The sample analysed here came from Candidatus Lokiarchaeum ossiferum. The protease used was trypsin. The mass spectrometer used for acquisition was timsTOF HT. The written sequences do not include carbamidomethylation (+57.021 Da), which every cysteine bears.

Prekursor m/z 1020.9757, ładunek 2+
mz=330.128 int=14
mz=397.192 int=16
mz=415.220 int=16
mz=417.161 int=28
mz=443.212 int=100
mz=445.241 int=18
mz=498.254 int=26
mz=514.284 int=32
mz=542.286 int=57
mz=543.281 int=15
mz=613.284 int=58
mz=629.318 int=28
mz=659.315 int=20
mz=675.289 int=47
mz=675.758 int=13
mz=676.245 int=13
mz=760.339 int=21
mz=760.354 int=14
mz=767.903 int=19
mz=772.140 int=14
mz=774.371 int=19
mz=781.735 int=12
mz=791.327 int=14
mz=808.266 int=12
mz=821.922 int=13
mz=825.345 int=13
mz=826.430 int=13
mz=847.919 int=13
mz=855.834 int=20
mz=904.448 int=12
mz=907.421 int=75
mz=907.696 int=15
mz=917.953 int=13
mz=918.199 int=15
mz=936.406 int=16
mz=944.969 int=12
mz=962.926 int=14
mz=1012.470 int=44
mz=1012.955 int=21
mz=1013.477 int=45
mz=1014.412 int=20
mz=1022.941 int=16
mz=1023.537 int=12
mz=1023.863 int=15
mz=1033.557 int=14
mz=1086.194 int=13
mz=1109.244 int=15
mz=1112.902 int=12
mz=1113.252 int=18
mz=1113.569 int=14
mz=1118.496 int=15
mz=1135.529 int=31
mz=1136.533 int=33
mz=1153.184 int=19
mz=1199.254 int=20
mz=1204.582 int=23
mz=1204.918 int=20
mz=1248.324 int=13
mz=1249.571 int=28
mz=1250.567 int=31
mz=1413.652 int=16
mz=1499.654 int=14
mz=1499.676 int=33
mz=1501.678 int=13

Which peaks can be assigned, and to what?
- b4, 443.212
- y7, 907.421
- y5, 613.284
- b5, 542.286
- parent-NH3 2+, 1012.470
- y9 13C, 1136.533
- y12, 1499.676
- y10 13C, 1250.567
- y9, 1135.529
- int DDVS, 417.161
- y10, 1249.571
- b6, 629.318
- y4, 498.254
- b7-H2O, 774.371
- a4, 415.220
- y9-NH3, 1118.496
- y6, 760.354
- int VDD, 330.128

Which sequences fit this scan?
{"LVDDVSYNDIFFDTYSK": "99%"}

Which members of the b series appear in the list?
b4, b5 and b6.

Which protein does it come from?
AAA+ ATPase domain-containing protein (NEF87_004165, A0ABY6HWJ9), residues 353 to 369.